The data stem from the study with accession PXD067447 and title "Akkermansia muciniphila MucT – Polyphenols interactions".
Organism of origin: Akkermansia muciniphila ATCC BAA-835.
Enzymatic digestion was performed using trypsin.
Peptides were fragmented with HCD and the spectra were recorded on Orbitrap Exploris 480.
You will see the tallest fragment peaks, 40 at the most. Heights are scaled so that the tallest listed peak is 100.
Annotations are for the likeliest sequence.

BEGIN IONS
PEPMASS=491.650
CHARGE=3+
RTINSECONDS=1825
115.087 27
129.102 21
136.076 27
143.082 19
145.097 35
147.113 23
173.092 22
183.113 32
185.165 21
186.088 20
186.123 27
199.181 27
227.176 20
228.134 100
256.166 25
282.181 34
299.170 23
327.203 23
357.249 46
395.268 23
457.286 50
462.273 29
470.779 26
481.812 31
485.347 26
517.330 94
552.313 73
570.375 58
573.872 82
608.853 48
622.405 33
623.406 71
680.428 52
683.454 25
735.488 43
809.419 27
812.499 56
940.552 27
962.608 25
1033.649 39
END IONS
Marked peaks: y1+ = 147.113 | y3+ = 357.249 | y4+ = 485.347 | y5+ = 622.405 | y6+ = 735.488 | y8+ = 962.608 | y8++ = 481.812 | y9+ = 1033.649 | y9++ = 517.330 | y10++ = 573.872 | y11++ = 623.406 | y12++ = 680.428 | b2+ = 228.134 | b3+ = 327.203 | y1-H2O+ = 129.102 | internal-AN = 186.088 | internal-IL-CO = 199.181 | internal-IL = 227.176 | internal-LAN = 299.170
Sequence: LNVLANILHKPLK (confidence 0.99)
Monoisotopic mass: 1471.9239 Da
Share of listed intensity explained: 53%
Bonds covered: 10 of 12
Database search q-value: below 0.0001
Observed mass: 1471.928 Da
Residues whose order the peaks leave open: N6-I7, P11-L12
Likely co-fragmented peptide: AAILYQEILGKPR (3+), giving b2+ = 143.082 | b3+ = 256.166 | y4+ = 457.286 | y5+ = 570.375 | y6+ = 683.454 | y7+ = 812.499 | y8+ = 940.552